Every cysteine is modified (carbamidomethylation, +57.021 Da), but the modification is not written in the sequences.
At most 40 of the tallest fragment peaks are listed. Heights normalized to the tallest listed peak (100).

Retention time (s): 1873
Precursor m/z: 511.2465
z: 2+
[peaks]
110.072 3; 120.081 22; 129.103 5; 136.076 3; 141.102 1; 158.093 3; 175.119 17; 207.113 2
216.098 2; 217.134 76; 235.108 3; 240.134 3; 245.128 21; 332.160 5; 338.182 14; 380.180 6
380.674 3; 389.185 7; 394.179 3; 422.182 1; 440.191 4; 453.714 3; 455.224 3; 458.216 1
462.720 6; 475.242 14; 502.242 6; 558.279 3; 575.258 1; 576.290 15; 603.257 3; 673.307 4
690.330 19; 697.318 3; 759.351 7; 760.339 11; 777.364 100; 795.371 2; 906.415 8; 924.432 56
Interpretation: PFSNTHYR
Chance of being right: 0.99
Alternative assignments: none
PTMs: none; From protein: Sperm surface protein Sp17 (SPA17, Q15506); Residues: 4-11; Organism: Homo sapiens; Order not fixed by the main ion series: none
Annotated peaks: 777.364 (y6); 217.134 (a2); 924.432 (y7); 120.081 (Imm-F); 245.128 (b2); 690.330 (y5); 175.119 (y1); 576.290 (y4); 338.182 (y2); 475.242 (y3); 760.339 (y6-NH3); 906.415 (y7-H2O); 389.185 (y6++); 759.351 (y6-H2O); 462.720 (y7++); 502.242 (precursor-H2O++); 380.180 (y6-H2O++); 332.160 (b3); 440.191 (int(SNTH)); 673.307 (y5-NH3); 453.714 (y7-H2O++); 380.674 (y6-NH3++); 235.108 (int(FS)); 136.076 (Imm-Y); 110.072 (Imm-H); 158.093 (y1-NH3); 558.279 (y4-H2O); 216.098 (int(NT)); 207.113 (int(FS-CO)); 458.216 (y3-NH3)

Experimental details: Species sampled: Homo sapiens. The fragments were produced by HCD.